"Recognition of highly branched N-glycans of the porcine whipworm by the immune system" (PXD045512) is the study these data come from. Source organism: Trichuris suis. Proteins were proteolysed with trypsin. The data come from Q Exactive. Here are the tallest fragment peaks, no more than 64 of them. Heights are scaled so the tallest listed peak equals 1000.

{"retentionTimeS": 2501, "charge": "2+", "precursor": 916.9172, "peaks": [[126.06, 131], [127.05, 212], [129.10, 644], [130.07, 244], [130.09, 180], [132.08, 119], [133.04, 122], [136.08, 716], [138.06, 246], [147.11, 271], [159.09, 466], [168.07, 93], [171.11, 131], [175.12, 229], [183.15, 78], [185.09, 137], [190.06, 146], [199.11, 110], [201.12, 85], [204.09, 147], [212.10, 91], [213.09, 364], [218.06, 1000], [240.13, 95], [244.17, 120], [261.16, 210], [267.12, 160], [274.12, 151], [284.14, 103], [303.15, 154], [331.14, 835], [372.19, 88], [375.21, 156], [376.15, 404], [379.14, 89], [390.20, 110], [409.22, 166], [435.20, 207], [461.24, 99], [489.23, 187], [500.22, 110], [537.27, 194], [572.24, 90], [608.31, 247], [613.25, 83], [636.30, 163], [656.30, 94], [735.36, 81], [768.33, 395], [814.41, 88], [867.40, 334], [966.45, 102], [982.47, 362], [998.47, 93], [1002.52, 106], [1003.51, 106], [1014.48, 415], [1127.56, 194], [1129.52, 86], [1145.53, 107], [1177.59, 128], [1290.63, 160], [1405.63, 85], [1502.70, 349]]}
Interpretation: C[Carbamidomethyl]GLPDYLFVC[Carbamidomethyl]AFENK (0.99)
PTMs: carbamidomethylation on C1 and carbamidomethylation on C10 | Calculated mass: 1831.8273 Da | Share of listed intensity explained: 62% | Bonds covered: 12 of 14 | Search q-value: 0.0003 | Protein match: SCP domain-containing protein (M513_12787, A0A085NHY1) | Residues: 152-166
Ion assignments:
218.06: b2
331.14: b3
136.08: immonium Y
129.10: y1-H2O
1014.48: y8
376.15: internal-PDY
768.33: y6
213.09: internal-PD
1502.70: y12
867.40: y7
147.11: y1
608.31: y5
261.16: y2
537.27: y4
1127.56: y9
489.23: internal-LPDY
130.09: y1-NH3
636.30: internal-PDYLF
1290.63: y10
303.15: a3
190.06: a2
185.09: internal-PD-CO
171.11: internal-GL
133.04: a1
390.20: y3
966.45: b8
379.14: internal-C[Carbamidomethyl]AF
372.19: y3-H2O